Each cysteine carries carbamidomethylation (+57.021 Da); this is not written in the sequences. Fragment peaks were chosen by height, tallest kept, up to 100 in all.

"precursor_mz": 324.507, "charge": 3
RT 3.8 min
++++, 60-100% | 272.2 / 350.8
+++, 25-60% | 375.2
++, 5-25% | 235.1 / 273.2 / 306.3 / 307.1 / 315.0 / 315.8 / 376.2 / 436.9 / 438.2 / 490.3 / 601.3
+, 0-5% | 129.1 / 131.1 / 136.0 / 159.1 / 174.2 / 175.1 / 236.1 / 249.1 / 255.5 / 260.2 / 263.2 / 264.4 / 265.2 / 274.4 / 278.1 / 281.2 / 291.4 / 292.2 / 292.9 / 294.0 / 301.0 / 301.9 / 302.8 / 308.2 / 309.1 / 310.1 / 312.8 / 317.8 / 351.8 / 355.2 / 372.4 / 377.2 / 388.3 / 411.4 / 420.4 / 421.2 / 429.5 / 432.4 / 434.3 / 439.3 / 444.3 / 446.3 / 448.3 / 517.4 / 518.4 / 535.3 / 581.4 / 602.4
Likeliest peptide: VYKHGDPR
Chance of being right: 99%
Mods: none
Chemical formula: C43H66N14O12
Theoretical neutral mass: 970.4985 Da
Backbone bonds with an ion: 5 of 7
Species: Bacillus subtilis
Neutral mass: 970.499 Da
Order not shown by the fragments: H4-D6
Ions assigned: 272.2 y2+, 350.8 b6++, 436.9 y7++, 235.1 a2+, 355.2 y6++, 291.4 y5++, 175.1 y1+, 263.2 b2+

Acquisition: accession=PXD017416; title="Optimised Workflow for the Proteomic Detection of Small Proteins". Species of origin: Bacillus subtilis subsp. subtilis str. 168. Sample conditions: strain: 168 trp+; material: cells (intracellular proteins); extract: Arg-C digest; method: LTQ Orbitrap Elite, CID. Tandem mass spectra were obtained by CID. Low-resolution MS/MS; allow 0.5 m/z on fragment masses.